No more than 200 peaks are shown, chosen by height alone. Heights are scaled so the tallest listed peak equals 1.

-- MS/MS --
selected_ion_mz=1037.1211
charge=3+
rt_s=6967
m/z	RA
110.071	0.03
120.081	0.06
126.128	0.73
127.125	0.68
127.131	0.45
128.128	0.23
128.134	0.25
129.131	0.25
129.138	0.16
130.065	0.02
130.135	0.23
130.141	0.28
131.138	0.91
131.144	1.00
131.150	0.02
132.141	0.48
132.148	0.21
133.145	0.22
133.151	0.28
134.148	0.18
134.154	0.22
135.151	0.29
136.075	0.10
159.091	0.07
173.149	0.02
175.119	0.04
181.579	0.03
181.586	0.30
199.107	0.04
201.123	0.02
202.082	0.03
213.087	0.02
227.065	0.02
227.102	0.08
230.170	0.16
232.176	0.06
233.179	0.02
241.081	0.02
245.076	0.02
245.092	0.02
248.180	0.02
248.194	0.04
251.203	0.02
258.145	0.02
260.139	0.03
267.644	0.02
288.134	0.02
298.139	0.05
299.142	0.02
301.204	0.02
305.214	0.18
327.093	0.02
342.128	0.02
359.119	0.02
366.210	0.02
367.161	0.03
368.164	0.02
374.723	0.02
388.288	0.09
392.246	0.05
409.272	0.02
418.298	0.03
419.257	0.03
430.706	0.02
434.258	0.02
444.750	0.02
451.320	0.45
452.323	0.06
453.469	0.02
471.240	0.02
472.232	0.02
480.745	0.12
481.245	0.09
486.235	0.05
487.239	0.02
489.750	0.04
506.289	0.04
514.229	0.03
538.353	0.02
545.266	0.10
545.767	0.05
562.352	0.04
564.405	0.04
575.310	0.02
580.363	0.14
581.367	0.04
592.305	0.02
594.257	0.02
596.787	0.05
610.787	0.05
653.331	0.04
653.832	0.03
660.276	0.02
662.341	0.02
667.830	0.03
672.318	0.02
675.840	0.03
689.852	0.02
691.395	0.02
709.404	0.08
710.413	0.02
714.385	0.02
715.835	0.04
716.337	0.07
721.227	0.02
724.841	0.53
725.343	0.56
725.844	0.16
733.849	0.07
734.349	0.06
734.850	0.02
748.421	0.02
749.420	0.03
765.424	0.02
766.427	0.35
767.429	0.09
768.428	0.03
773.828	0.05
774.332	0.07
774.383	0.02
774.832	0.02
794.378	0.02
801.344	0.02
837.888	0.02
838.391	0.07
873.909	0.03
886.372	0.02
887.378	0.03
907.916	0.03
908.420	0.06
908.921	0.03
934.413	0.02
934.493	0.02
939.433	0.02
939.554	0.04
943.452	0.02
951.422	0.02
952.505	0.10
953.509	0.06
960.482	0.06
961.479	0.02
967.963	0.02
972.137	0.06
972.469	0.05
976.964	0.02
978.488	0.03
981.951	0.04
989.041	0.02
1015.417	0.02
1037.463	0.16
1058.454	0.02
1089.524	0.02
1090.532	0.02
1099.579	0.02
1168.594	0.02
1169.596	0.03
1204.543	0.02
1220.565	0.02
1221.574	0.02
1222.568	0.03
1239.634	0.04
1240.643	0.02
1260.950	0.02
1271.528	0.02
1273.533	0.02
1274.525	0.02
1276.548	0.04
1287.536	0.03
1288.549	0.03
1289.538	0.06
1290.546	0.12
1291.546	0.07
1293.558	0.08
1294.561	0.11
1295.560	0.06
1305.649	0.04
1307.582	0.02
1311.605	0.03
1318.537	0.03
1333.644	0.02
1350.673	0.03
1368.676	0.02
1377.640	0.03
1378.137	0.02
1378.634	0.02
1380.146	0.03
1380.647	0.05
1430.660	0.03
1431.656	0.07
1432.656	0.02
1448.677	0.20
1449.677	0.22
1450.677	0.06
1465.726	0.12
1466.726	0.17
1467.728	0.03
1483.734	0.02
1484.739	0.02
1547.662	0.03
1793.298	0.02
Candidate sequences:
1) [TMTpro]-SNS[Phospho]RNDEMLDPEAS[Phospho]FWGEEK[TMTpro]	99%
Molecular formula: C114[13C]14H197N29[15N]4O50P2S | Monoisotopic mass: 3108.3434 Da | Mass error: -0.6 ppm | Explained intensity: 75% | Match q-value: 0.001 | Protein match: Apical membrane antigen 1 (PF3D7_1133400, Q7KQK5) | Position in protein: 588-607 | Measured neutral mass: 3108.341 Da
Labelled peaks: [(451.320, "y1"), (580.363, "y2"), (709.404, "y3"), (766.427, "y4"), (952.505, "y5"), (1099.579, "y6"), (392.246, "b1"), (506.289, "b2"), (1058.454, "b6"), (594.257, "b7++"), (1318.537, "b8"), (773.828, "b10++"), (562.352, "y2-H2O"), (691.395, "y3-H2O"), (748.421, "y4-H2O"), (934.493, "y5-H2O"), (1168.594, "y7-H3PO4"), (1239.634, "y8-H3PO4"), (1368.676, "y9-H3PO4"), (1465.726, "y10-H3PO4"), (575.310, "b3-H3PO4"), (366.210, "b4-H3PO4++"), (960.482, "b6-H3PO4"), (480.745, "b6-H3PO4++"), (1089.524, "b7-H3PO4"), (545.266, "b7-H3PO4++"), (1220.565, "b8-H3PO4"), (610.787, "b8-H3PO4++"), (1333.644, "b9-H3PO4"), (1448.677, "b10-H3PO4"), (724.841, "b10-H3PO4++"), (837.888, "b12-H3PO4++"), (1290.546, "a8"), (199.107, "internal PE-CO"), (213.087, "internal DP"), (227.065, "internal DE-H2O"), (227.102, "internal PE"), (245.076, "internal DE"), (298.139, "internal PEA"), (342.128, "internal DPE"), (359.119, "internal NDE"), (120.081, "immonium F"), (159.091, "immonium W"), (305.214, "tag ion"), (126.128, "tag reporter"), (127.125, "tag reporter"), (127.131, "tag reporter"), (128.128, "tag reporter"), (128.134, "tag reporter"), (129.131, "tag reporter"), (129.138, "tag reporter"), (130.135, "tag reporter"), (130.141, "tag reporter"), (131.138, "tag reporter"), (131.144, "tag reporter"), (131.150, "tag reporter"), (132.141, "tag reporter"), (132.148, "tag reporter"), (133.145, "tag reporter"), (133.151, "tag reporter"), (134.148, "tag reporter"), (134.154, "tag reporter"), (135.151, "tag reporter"), (299.142, "internal PEA iso1"), (452.323, "y1 iso1"), (481.245, "b6-H3PO4++ iso1"), (545.767, "b7-H3PO4++ iso1"), (581.367, "y2 iso1"), (710.413, "y3 iso1"), (725.343, "b10-H3PO4++ iso1"), (725.844, "b10-H3PO4++ iso2"), (767.429, "y4 iso1"), (768.428, "y4 iso2"), (774.332, "b10++ iso1"), (774.832, "b10++ iso2"), (953.509, "y5 iso1"), (961.479, "b6-H3PO4 iso1"), (1090.532, "b7-H3PO4 iso1"), (1221.574, "b8-H3PO4 iso1"), (1222.568, "b8-H3PO4 iso2"), (1240.643, "y8-H3PO4 iso1"), (1291.546, "a8 iso1"), (1449.677, "b10-H3PO4 iso1"), (1450.677, "b10-H3PO4 iso2"), (1466.726, "y10-H3PO4 iso1"), (1467.728, "y10-H3PO4 iso2")]

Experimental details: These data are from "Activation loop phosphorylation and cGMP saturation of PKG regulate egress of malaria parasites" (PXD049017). The sample analysed here came from Plasmodium falciparum 3D7. Experimental condition: strain: 3D7; material: schizonts; treatment: compound 2 for 2 h then washout for 15 min; extract: phosphopeptides (SMOAC TiO2 and Fe-NTA), high pH reversed-phase fraction; tmt mix: PKG-GFP control, pkg T695A and pkg T695E lines (rapamycin treated), 3 biological x 2 technical replicates; fraction: 4. enzyme=trypsin. Mass spectrometer Orbitrap Eclipse, fragmentation HCD.